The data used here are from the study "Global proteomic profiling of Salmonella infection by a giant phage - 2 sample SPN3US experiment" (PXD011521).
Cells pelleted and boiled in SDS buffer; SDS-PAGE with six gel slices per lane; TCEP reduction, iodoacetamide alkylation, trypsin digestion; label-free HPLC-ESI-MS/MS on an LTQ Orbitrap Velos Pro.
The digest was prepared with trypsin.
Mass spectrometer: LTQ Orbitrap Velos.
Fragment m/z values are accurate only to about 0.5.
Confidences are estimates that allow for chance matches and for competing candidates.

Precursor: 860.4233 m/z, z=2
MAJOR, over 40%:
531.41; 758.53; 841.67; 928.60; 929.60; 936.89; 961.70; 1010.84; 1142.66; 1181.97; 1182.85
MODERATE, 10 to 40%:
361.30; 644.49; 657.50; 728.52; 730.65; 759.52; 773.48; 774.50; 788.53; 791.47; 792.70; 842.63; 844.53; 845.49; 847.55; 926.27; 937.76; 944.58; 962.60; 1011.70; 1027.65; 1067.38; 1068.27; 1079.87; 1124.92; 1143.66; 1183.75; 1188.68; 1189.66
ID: FN[Deamidated]ESVDVAVNLGIDAR - favoured; FNESVDVAVNLGIDAR with an M+1 precursor - outside chance
Precursor neutral mass: 1718.832 Da
Ion assignments (first sequence): y3+ at 361.30; y5+ at 531.41; y6+ at 644.49; y7+ at 758.53; y7+ isotope at 759.52; b7-H2O+ at 774.50; y9+ at 928.60; y9+ isotope at 929.60; b9-H2O+ at 944.58; y10+ at 1027.65; y11+ at 1142.66; y11+ isotope at 1143.66; b11+ at 1189.66